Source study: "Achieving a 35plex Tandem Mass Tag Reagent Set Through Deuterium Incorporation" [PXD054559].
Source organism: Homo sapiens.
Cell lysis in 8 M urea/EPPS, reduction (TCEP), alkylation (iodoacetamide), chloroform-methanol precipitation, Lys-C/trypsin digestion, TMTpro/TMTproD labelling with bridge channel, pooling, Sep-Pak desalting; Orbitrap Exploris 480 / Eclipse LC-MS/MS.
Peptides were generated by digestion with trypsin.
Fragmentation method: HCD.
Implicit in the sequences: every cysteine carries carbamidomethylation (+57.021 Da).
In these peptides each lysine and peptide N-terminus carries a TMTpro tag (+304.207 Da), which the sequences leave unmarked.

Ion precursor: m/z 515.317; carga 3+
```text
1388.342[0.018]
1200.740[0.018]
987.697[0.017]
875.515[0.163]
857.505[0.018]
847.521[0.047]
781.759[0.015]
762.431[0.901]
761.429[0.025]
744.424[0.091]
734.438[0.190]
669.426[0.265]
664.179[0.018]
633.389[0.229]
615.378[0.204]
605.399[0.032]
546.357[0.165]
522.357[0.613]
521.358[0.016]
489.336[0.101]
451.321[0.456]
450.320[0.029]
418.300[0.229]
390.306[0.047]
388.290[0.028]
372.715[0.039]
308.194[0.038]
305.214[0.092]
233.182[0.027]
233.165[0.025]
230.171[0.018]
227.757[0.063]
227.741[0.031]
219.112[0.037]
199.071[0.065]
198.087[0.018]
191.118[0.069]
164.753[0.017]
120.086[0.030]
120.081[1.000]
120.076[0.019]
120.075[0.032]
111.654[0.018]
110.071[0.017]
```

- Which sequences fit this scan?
  LAGSELFAK
Match confidence: 99%

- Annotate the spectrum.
  120.081 -> imm. F | 191.118 -> internal-FA-CO | 219.112 -> internal-FA | 305.214 -> whole tag | 390.306 -> a1 | 418.300 -> b1 | 451.321 -> y1 | 489.336 -> b2 | 522.357 -> y2 | 546.357 -> b3 | 605.399 -> a4 | 615.378 -> b4-H2O | 633.389 -> b4 | 669.426 -> y3 | 734.438 -> a5 | 744.424 -> b5-H2O | 762.431 -> b5 | 847.521 -> a6 | 857.505 -> b6-H2O | 875.515 -> b6

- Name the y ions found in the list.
  y1, y2 and y3.